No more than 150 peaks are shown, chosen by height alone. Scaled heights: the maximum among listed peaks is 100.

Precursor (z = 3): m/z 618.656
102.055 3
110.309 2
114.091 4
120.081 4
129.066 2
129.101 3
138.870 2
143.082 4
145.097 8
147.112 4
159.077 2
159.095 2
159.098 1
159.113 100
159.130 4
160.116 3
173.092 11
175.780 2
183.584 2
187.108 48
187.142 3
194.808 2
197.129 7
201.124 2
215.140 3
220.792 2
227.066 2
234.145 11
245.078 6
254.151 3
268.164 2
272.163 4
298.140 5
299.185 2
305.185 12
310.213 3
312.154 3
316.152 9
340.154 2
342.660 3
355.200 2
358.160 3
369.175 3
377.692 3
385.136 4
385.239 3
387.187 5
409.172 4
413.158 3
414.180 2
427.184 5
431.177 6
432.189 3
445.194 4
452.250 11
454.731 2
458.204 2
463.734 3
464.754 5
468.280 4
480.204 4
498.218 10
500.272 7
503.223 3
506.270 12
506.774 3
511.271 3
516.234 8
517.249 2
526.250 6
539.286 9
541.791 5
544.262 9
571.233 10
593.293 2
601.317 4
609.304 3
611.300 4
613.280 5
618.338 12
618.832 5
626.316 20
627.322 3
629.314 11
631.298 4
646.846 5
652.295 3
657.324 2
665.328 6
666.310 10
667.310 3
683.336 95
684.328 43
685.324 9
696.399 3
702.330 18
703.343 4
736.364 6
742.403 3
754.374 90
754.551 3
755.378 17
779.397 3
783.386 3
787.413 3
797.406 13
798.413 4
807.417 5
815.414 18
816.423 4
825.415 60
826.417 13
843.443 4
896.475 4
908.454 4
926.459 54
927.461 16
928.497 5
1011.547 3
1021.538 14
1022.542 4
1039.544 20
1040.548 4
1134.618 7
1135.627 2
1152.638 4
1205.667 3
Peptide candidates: {"SVEDLSAILTAAGSSFASK": "firm, 99%"}
Theoretical neutral mass: 1852.9418 Da
Explained intensity: 80%
Backbone bonds with an ion: 17 of 18
From protein: Small ribosomal subunit protein uS2 (rpsB, F0RC28)
Precursor neutral mass: 1852.946 Da
Residues the ladder does not order: S1-V2
Assignments: y1 +K 147.112 | y2 +S 234.145 | y3 +A 305.185 | y4 +F 452.250 | y5 +S 539.286 | y6 +S 626.316 | y7 +G 683.336 | y8 +A 754.374 | y8^2 377.692 | y9 +A 825.415 | y10 +T 926.459 | y10^2 463.734 | y11 +L 1039.544 | y12 +I 1152.638 | b2 +SV 187.108 | b3 +E 316.152 | b4 +D 431.177 | b5 +L 544.262 | b6 +S 631.298 | b7 +A 702.330 | b8 +I 815.414 | b9 +L 928.497 | y1-H2O 129.101 | y7-H2O 665.328 | y7-NH3 666.310 | y8-H2O 736.364 | y8-NH3^2 369.175 | y10-H2O 908.454 | y10-H2O^2 454.731 | y11-H2O 1021.538 | y11-H2O^2 511.271 | y12-H2O 1134.618 | y13-H2O 1205.667 | y14-H2O^2 646.846 | b3-H2O 298.140 | b5-H2O 526.250 | b6-H2O 613.280 | b7-H2O 684.328 | b8-H2O 797.406 | b10-H2O 1011.547 | a2 159.113 | internal-AG 129.066 | internal-AA 143.082 | internal-TA-CO 145.097 | internal-SA 159.077 | internal-TA 173.092 | internal-LT-H2O 197.129 | internal-LS 201.124 | internal-LT 215.140 | internal-ED-H2O 227.066 | internal-ED 245.078 | internal-LSA-H2O 254.151 | internal-LSA 272.163 | internal-EDL 358.160 | internal-DLSA 387.187 | internal-EDLS 445.194 | imm. E 102.055 | imm. F 120.081 | a2 13C 160.116 | y6 13C 627.322 | y7-NH3 13C 667.310 | y8 13C 755.378 | b8-H2O 13C 798.413 | b8 13C 816.423 | y9 13C 826.417 | y10 13C 927.461 | y11-H2O 13C 1022.542 | y11 13C 1040.548 | y12-H2O 13C 1135.627

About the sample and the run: The study's record names Cellulophaga lytica and Pseudosulfitobacter pseudonitzschiae. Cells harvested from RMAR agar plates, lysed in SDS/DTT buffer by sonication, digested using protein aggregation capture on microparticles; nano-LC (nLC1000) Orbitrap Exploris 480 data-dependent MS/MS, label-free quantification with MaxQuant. Protease used: trypsin. Tandem mass spectra were obtained on Orbitrap Exploris 480 by means of HCD fragmentation.